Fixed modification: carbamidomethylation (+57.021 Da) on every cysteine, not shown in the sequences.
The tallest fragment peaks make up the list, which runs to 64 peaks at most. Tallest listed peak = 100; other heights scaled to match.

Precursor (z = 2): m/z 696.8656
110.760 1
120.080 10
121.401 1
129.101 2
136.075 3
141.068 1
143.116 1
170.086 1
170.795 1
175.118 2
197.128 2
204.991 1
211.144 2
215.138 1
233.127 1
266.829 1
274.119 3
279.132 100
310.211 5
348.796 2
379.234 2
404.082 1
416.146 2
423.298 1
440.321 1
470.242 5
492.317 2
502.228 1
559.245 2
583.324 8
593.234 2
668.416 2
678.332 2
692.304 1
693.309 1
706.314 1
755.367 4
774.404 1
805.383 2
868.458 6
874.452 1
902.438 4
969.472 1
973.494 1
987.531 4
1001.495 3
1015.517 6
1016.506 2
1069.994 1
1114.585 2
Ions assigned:
120.080: imm(F)
136.075: imm(Y)
197.128: int. PV
211.144: b2
274.119: int. LC
279.132: y2
310.211: b3
423.298: b4
470.242: int. PVLC
583.324: b5
868.458: b8
987.531: a9
1015.517: b9
1114.585: b10
Possible sequences:
  LPVLCIGDFVPY: very high, 99%
Chemical formula: C67H101N13O17S | Precursor error: +0.5 ppm | Intensity explained: 72% | Cleavages seen: 7 of 11 | Observed mass: 1391.717 Da | Specificity: one end was not made by the enzyme | Order not shown by the fragments: L1-P2, I6-D8, P11-Y12

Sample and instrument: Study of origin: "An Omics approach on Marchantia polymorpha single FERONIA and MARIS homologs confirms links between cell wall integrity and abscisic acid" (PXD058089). Species of origin: Marchantia polymorpha. Recorded for this sample: run type: fraction series; material: thallus with rhizoids; pooled conditions: Tak-1, Tak-2, Mpfer-1, Mpmri-1; extract: strong cation exchange fractionation; fraction: SCX fraction 6. The digestion used trypsin. Recorded with HCD fragmentation (instrument: Q Exactive Plus).